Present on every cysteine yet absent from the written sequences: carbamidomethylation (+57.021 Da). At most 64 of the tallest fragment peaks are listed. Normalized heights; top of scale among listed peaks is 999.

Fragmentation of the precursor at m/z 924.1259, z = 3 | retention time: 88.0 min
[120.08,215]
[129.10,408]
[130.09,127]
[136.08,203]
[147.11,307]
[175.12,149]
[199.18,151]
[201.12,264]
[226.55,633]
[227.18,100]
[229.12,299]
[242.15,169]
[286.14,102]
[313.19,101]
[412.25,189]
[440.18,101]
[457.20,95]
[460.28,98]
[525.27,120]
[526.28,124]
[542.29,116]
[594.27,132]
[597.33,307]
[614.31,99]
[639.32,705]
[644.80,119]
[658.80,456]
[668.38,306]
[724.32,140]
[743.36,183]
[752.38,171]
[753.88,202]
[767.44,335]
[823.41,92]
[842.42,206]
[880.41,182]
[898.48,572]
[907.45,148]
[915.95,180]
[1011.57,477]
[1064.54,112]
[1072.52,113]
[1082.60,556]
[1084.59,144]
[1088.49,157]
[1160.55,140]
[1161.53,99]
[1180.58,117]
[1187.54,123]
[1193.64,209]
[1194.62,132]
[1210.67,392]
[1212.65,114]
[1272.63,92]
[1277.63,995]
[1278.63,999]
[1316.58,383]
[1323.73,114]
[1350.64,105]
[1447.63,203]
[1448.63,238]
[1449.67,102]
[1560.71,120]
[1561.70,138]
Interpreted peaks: 147.11 -> y1; 460.28 -> y4; 597.33 -> y5; 668.38 -> y6; 767.44 -> y7; 898.48 -> y8; 1011.57 -> y9; 1082.60 -> y10; 1210.67 -> y11; 1323.73 -> y12; 229.12 -> b2; 286.14 -> b3; 614.31 -> b6; 743.36 -> b7; 842.42 -> b8; 1072.52 -> b10; 1187.54 -> b11; 594.27 -> b11^2; 1316.58 -> b12; 658.80 -> b12^2; 1447.63 -> b13; 724.32 -> b13^2; 1560.71 -> b14; 880.41 -> b16^2; 129.10 -> y1-18; 130.09 -> y1-17; 1193.64 -> y11-17; 201.12 -> a2; 242.15 -> int LQ; 313.19 -> int LQA; 1448.63 -> b13 isotope; 1561.70 -> b14 isotope
Top candidate: VEGEAKEVTEDEMLQALMVAHEAIK
Assignment confidence: 99%
Modifications: none | Monoisotopic mass: 2769.3565 Da | Intensity explained: 52% | Species: Fervidobacterium pennivorans | Specificity: one end was not made by the enzyme | Residues the ladder does not order: V1-E2, E4-K6, T9-E10, E22-I24

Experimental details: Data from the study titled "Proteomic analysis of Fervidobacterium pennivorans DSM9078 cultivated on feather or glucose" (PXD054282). Organism of origin: Fervidobacterium pennivorans DSM 9078. Digestion: trypsin. MS instrument: Orbitrap Exploris 480.